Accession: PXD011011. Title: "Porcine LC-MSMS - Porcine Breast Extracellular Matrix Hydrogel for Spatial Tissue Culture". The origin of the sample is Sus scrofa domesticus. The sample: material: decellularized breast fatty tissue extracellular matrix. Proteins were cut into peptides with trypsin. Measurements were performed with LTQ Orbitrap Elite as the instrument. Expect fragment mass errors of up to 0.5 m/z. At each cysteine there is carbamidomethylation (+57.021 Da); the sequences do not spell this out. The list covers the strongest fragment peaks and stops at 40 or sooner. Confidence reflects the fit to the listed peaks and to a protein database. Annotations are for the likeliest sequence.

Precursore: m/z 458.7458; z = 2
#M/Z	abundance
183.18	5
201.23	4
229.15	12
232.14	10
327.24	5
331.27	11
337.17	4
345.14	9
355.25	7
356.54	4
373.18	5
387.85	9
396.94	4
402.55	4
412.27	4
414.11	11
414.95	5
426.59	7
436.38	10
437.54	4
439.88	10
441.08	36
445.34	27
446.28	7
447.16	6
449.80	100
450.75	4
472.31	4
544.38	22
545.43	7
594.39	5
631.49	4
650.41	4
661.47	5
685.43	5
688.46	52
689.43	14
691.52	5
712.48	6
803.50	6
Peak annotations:
y_2 +GR: 232.14
y_3 +V: 331.27
y_4 +N: 445.34
y_5 +V: 544.38
y_6 +S: 631.49
y_7 +G: 688.46
y_8 +D: 803.50
b_2 +LD: 229.15
b_4 +GS: 373.18
b_5 +V: 472.31
b_7 +NV: 685.43
b_4-H2O: 355.25
a_2: 201.23
y_7++ or a_4: 345.14
prec-H2O++: 449.80
y_4 isotope: 446.28
y_5 isotope: 545.43
y_7 isotope: 689.43
Match: LDGSVNVGR - 0.99
Chemical formula: C37H65N13O14 | Precursor mass error: -0.4 ppm | Explained intensity: 66% | Bonds covered: 7 of 8 | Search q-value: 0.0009 | Cleavage: one end was not made by the enzyme